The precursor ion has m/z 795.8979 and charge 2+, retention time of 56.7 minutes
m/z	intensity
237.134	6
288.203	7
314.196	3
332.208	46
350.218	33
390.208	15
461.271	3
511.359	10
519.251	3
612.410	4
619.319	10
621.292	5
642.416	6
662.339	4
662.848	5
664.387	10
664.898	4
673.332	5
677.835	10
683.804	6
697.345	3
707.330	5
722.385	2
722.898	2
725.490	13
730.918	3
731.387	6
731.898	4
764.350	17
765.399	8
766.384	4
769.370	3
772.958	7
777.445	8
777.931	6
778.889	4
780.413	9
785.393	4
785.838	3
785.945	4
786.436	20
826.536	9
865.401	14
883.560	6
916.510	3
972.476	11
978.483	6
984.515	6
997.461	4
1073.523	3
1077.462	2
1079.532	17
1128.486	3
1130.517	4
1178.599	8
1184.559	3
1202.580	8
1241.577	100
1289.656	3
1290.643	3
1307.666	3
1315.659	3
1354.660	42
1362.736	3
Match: HVIPGDANYYSLNK (fairly high)
Theoretical neutral mass: 1589.7838 Da
Mass error: -1.6 ppm
Explained intensity: 46%
Bonds covered: 4 of 13
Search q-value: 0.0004
Residues whose order the peaks leave open: H1-V2, P4-D6, A7-Y10, S11-K14
Annotated peaks:
mz,ion
237.134,b2
332.208,b3-H2O
350.218,b3
461.271,y4
619.319,b6
621.292,y11²⁺
677.835,y12²⁺
972.476,y8
1130.517,b10
1241.577,y11
1354.660,y12

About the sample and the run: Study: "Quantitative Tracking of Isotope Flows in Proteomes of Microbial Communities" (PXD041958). Experimental condition: organism: acid mine drainage microbial community; material: biofilm; time: time point 0; setting: laboratory bioreactor, 40 °C, aerobic. enzyme=trypsin. The peptide ions were fragmented by CID; the mass spectrometer was LTQ Orbitrap Velos.